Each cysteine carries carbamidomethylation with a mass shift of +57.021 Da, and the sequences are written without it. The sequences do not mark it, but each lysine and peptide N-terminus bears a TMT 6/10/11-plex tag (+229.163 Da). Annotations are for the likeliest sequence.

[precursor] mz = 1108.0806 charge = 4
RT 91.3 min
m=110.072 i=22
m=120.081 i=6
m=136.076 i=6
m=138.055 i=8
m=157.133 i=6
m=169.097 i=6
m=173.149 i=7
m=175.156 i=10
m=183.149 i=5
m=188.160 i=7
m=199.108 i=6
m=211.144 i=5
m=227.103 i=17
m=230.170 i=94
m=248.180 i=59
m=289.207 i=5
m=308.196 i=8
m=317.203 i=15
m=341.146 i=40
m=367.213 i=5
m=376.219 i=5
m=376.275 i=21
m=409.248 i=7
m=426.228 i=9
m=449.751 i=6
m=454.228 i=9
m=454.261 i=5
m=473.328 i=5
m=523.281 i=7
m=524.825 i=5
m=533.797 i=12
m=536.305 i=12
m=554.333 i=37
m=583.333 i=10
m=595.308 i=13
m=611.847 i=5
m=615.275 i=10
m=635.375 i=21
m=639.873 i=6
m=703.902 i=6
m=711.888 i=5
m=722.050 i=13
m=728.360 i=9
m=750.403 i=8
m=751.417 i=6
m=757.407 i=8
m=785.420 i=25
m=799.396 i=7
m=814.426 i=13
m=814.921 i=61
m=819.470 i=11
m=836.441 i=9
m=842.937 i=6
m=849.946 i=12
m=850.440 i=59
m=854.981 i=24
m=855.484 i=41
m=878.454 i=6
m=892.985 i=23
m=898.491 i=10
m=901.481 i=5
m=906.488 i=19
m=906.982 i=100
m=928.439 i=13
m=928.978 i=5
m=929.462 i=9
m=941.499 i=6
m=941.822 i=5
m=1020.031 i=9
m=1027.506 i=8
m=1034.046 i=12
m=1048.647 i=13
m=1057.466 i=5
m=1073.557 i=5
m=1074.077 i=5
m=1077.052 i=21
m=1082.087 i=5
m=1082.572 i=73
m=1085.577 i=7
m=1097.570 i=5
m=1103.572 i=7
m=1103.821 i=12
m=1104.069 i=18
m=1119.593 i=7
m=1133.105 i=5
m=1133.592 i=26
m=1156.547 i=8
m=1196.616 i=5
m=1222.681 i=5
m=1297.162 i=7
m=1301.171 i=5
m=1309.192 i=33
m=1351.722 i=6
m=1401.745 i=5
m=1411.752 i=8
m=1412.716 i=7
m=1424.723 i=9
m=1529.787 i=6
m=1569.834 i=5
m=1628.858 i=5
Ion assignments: none made
Ranking: not identified
Observed mass: 4428.293 Da

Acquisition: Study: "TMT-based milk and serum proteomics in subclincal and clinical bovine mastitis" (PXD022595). The sample material stems from Bos taurus. The sample: material: serum. Cleavage enzyme: trypsin. Instrument of acquisition: Q Exactive.